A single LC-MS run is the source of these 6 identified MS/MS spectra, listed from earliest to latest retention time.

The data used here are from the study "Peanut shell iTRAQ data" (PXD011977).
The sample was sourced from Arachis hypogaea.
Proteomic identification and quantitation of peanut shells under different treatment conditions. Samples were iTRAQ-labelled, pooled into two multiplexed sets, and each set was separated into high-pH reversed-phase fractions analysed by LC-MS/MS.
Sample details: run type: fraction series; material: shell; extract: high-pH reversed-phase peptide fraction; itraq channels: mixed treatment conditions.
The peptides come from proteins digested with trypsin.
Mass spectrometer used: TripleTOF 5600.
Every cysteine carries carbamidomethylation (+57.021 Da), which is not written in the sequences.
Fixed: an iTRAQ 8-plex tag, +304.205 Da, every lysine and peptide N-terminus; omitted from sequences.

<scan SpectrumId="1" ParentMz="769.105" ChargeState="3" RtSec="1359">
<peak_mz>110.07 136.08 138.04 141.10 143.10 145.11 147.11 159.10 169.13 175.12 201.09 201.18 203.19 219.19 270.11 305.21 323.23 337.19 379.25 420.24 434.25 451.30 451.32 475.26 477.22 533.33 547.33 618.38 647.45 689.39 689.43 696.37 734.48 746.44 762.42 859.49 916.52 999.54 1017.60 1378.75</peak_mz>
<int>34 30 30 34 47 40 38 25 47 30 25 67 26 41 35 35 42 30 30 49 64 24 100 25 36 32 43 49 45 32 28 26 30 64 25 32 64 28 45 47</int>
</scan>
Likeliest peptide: ELAAGIGTPVGTAESPVK
Confidence: 0.90
Mods: only the fixed ones
Theoretical neutral mass: 2304.3150 Da
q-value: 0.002
Peak labels:
451.32  y1
434.25  b1
746.44  b5
618.38  b3
1017.60  b8
547.33  b2
734.48  y4

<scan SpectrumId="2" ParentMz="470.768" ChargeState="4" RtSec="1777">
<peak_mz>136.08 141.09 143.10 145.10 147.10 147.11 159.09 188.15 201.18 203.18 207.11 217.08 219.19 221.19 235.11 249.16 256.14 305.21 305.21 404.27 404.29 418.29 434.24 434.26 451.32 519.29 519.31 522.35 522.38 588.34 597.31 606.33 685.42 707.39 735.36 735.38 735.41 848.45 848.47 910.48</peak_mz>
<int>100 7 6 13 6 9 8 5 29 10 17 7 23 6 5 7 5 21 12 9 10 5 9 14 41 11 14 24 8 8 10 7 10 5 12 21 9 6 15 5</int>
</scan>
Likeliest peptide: VDSELIYAYAK
Confidence: 0.99
Mods: only the fixed ones
Theoretical neutral mass: 1879.0552 Da
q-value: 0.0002
Peak labels:
136.08  Imm-Y
451.32  y1
522.35  y2
735.38  b4
207.11  internal YA-CO
848.47  b5
519.31  b2
305.21  whole tag
404.29  b1
685.42  y3
588.34  b3-H2O
606.33  b3
217.08  internal SE
235.11  internal YA
707.39  a4

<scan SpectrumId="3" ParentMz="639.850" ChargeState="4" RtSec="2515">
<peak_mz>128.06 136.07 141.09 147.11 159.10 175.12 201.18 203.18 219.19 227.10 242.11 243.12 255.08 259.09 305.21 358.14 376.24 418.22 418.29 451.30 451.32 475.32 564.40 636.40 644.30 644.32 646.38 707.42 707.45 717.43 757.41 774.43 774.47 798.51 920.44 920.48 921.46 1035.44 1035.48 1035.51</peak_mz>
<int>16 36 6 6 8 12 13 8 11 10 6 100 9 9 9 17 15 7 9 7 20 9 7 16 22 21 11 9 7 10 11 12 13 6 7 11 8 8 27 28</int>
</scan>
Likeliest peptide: AVGNAGYEVGADVSGVVAGGAK
Confidence: 0.90
Mods: only the fixed ones
Theoretical neutral mass: 2555.3805 Da
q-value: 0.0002
Peak labels:
136.07  Imm-Y
451.32  y1
636.40  y4
376.24  b1
774.43  b6
920.48  y17++
757.41  b6-NH3
646.38  b4
717.43  b5
475.32  b2
707.42  y5

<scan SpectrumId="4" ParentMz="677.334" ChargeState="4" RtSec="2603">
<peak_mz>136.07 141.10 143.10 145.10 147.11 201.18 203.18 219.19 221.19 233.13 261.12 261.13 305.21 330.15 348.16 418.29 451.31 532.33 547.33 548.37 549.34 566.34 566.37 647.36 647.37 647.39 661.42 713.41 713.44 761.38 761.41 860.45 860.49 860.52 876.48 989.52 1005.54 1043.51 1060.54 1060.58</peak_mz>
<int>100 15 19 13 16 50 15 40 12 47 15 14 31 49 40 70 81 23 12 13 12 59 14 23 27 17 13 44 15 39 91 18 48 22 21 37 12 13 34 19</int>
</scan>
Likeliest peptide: INDNVEAPYSYMEYFDK
Confidence: 0.99
Mods: only the fixed ones
Theoretical neutral mass: 2705.3144 Da
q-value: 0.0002
Peak labels:
136.07  Imm-Y
761.41  b4
451.31  y1
418.29  b1
566.34  y2
330.15  internal PYS-H2O
860.49  b5
713.41  y3
348.16  internal PYS
989.52  b6
1060.54  b7
647.37  b3
876.48  y4
1043.51  b7-NH3

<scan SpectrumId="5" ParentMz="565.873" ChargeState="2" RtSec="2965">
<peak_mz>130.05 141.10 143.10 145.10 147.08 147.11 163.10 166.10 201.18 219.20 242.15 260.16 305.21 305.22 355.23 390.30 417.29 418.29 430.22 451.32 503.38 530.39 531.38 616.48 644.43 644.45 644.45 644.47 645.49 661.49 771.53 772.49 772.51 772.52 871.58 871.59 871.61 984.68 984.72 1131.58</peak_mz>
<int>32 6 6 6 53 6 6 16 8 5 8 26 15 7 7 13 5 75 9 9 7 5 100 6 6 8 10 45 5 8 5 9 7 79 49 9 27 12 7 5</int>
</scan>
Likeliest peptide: ILIQVLQ
Confidence: 0.95
Mods: only the fixed ones
Theoretical neutral mass: 1129.7377 Da
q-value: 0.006
Peak labels:
531.38  b2
772.52  b4
418.29  b1
147.08  y1
644.47  b3
130.05  y1-NH3
260.16  y2
390.30  a1
984.68  b6
871.59  b5
503.38  a2
355.23  internal LIQ
616.48  a3

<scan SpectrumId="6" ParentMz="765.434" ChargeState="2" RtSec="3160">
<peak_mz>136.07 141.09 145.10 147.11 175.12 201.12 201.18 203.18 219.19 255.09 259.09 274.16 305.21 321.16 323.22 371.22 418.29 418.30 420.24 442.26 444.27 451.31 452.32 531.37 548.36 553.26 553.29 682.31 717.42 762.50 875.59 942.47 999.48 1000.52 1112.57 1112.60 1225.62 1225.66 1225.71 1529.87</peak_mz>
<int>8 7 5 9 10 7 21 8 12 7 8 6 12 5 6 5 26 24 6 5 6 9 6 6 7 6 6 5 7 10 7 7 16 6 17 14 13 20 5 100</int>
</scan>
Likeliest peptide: LIGFIESQYR
Confidence: 0.99
Mods: only the fixed ones
Theoretical neutral mass: 1528.8556 Da
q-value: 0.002
Peak labels:
418.30  b1
1112.57  y9
999.48  y8
305.21  whole tag
175.12  y1
136.07  Imm-Y
942.47  y7
531.37  b2
553.26  y4
682.31  y5
321.16  y2-NH3